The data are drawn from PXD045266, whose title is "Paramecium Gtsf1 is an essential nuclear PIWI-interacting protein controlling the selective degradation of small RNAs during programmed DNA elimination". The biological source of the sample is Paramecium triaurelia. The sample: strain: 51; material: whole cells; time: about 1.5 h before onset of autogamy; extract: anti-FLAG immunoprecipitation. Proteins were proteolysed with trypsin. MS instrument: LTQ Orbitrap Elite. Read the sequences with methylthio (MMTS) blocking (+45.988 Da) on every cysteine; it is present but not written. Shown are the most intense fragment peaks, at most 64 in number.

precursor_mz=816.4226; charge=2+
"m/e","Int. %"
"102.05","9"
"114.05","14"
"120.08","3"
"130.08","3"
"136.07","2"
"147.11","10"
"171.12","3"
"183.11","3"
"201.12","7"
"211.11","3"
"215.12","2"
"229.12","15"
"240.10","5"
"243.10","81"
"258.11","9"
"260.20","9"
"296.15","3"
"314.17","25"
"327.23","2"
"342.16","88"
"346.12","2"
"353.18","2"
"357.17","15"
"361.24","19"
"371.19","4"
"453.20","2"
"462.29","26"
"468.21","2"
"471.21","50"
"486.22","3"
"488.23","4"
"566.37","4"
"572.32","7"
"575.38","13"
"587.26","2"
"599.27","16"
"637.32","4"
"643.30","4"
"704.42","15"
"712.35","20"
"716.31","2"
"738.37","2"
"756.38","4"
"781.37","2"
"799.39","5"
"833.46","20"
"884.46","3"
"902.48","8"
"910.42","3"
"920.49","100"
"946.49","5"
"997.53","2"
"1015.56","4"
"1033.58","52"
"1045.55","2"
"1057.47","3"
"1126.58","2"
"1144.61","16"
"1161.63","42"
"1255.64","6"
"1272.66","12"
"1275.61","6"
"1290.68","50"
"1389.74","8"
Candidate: (+42.01)-AEVEQLSEELTTLK (near certain)
Modifications: acetylation on the N-terminus
Formula: C70H118N16O28
Calculated mass: 1630.8301 Da
Matched intensity: 91%
Bonds covered: 13 of 13
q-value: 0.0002
Precursor neutral mass: 1630.831 Da
Marked peaks:
  147.11 y1
  260.20 y2
  361.24 y3
  462.29 y4
  575.38 y5
  704.42 y6
  833.46 y7
  920.49 y8
  1033.58 y9
  1161.63 y10
  1290.68 y11
  1389.74 y12
  114.05 b1
  243.10 b2
  342.16 b3
  471.21 b4
  599.27 b5
  712.35 b6
  799.39 b7
  1057.47 b9
  902.48 y8-H2O
  1015.56 y9-H2O
  1144.61 y10-NH3
  572.32 y10-H2O(2+)
  1272.66 y11-H2O
  637.32 y11-NH3(2+)
  453.20 b4-H2O
  781.37 b7-H2O
  910.42 b8-H2O
  314.17 a3
  211.11 internal EV-H2O
  229.12 internal EV
  240.10 internal EQ-H2O
  258.11 internal EQ
  346.12 internal SEE
  353.18 internal EQL-H2O
  357.17 internal VEQ
  371.19 internal EQL
  486.22 internal EVEQ
  102.05 imm E